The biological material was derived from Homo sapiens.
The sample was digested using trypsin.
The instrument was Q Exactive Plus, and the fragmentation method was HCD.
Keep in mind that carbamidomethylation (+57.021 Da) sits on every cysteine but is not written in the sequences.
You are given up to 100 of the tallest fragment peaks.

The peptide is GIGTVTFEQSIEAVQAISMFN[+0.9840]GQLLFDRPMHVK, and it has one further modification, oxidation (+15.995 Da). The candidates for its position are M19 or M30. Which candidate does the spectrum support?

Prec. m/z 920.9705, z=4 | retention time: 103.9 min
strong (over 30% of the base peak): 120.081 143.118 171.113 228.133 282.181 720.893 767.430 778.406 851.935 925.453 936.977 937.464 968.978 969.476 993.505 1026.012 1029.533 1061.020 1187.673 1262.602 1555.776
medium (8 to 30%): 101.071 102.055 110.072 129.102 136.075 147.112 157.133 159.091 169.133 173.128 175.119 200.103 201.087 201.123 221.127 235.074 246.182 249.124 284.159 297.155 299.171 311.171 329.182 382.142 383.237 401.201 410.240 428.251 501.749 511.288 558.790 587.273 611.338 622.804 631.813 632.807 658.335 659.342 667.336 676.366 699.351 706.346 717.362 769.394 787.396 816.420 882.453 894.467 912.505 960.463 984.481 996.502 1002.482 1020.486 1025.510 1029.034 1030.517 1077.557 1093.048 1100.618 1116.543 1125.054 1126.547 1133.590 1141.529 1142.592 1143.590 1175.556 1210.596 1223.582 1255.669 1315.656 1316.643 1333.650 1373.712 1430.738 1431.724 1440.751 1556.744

Modification at M19 explains y12(2+) at 720.893, y6 at 767.430 and y8 at 1029.533; modification at M30 does not. The modification is placed on M19, which gives GIGTVTFEQSIEAVQAISM[+15.9949]FN[+0.9840]GQLLFDRPMHVK.

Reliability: confident, 98%
Fragment matches: 101.071 (imm(Q)), 102.055 (imm(E)), 110.072 (imm(H)), 120.081 (imm(F)), 129.102 (y1-18), 143.118 (a2), 147.112 (y1), 171.113 (b2), 173.128 (internal TV-28), 200.103 (internal QA), 201.087 (internal EA), 201.123 (internal TV), 221.127 (internal TF-28), 228.133 (b3), 235.074 (internal SM[+15.9949]), 246.182 (y2), 249.124 (internal TF), 299.171 (internal AVQ), 311.171 (b4-18), 329.182 (b4), 382.142 (internal SM[+15.9949]F), 383.237 (y3), 401.201 (internal SIEA), 410.240 (b5-18), 428.251 (b5), 511.288 (b6-18), 611.338 (y5), 676.366 (b7), 720.893 (y12(2+)), 767.430 (y6), 769.394 (y13-18(2+)), 778.406 (y13(2+)), 787.396 (b8-18), 851.935 (y14(2+)), 882.453 (y7), 925.453 (y15(2+)), 960.463 (y16-17(2+)), 968.978 (y16(2+)), 969.476 (y16(2+) M+1), 993.505 (y17-64(2+)), 1002.482 (y26(3+)), 1020.486 (b10), 1025.510 (y17(2+)), 1026.012 (y17(2+) M+1), 1029.034 (y18-64(2+)), 1029.533 (y8), 1061.020 (y18(2+)), 1116.543 (b11-17), 1125.054 (y19(2+)), 1133.590 (b11), 1142.592 (y9), 1143.590 (y9 M+1), 1255.669 (y10), 1262.602 (b12), 1315.656 (b13-18), 1316.643 (b13-17), 1333.650 (b13), 1440.751 (y12), 1555.776 (y13)